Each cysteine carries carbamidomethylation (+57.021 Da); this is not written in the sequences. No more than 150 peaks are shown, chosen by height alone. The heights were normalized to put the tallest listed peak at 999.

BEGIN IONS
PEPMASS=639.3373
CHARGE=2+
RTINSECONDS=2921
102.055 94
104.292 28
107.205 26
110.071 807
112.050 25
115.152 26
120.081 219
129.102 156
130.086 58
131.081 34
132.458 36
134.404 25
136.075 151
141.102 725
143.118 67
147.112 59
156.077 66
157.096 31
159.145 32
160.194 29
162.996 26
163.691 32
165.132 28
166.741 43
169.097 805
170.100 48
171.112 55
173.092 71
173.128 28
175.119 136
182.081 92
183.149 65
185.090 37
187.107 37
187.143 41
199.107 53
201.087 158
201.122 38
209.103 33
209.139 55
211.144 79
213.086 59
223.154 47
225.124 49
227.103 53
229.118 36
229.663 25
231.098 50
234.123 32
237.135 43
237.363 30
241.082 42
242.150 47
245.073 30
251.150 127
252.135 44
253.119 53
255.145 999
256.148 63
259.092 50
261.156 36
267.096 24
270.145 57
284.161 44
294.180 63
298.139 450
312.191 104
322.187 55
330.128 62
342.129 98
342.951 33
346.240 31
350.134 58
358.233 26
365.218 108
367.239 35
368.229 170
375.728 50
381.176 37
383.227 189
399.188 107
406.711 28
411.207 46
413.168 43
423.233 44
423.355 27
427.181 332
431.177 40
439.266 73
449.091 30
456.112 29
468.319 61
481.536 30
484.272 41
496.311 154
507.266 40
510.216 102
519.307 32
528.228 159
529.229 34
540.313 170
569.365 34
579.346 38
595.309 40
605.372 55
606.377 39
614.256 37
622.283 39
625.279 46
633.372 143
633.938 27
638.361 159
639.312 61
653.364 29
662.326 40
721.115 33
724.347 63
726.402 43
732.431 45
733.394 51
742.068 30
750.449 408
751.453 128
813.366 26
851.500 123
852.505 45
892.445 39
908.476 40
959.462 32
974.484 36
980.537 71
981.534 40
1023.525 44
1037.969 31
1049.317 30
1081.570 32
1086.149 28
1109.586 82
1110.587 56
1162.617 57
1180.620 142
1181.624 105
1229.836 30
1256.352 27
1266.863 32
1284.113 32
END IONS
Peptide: PAEQ[+0.9840]TPLTALHV (confident, 99%)
Error: -4.9 ppm; Intensity explained: 66%; Protein: Aldehyde dehydrogenase 1A1 (ALDH1A1, P00352); Protein's organism: Homo sapiens; Neutral mass: 1276.660 Da; Residues whose order the peaks leave open: H11-V12
What each peak is:
102.055: imm E
110.071: imm H
141.102: a2
169.097: b2
170.100: b2 13C
171.112: int TP-CO
173.092: int TA
183.149: int PL-CO
199.107: int TP
201.087: int AE
211.144: int PL
213.086: int Q[+0.9840]T-H2O
223.154: int LH-CO
231.098: int Q[+0.9840]T
237.135: y2-H2O
241.082: int EQ[+0.9840]-H2O
251.150: int LH
255.145: y2
256.148: y2 13C
259.092: int EQ[+0.9840]
270.145: a3
294.180: int TPL-H2O
298.139: b3
312.191: int TPL
322.187: int ALH
330.128: int AEQ[+0.9840]
368.229: y3
375.728: y7++
383.227: int PLTA
399.188: a4
423.233: int TALH
427.181: b4
431.177: int AEQ[+0.9840]T
439.266: y4
496.311: int PLTAL
510.216: b5-H2O
528.228: b5
529.229: b5 13C
540.313: y5
625.279: b6
633.372: int PLTALH
750.449: y7
751.453: y7 13C
851.500: y8
852.505: y8 13C
892.445: b9-H2O
980.537: y9
981.534: y9 13C
1023.525: b10
1109.586: y10
1110.587: y10 13C
1162.617: y11-H2O
1180.620: y11
1181.624: y11 13C

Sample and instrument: The analysed material came from Homo sapiens. Sample conditions: clinical group: histologically normal; time: adult; material: liver; extract: basic reversed-phase peptide fractionation; method: basic reversed-phase fractionation, LTQ Orbitrap Velos; fraction: 11. Fragmented by HCD.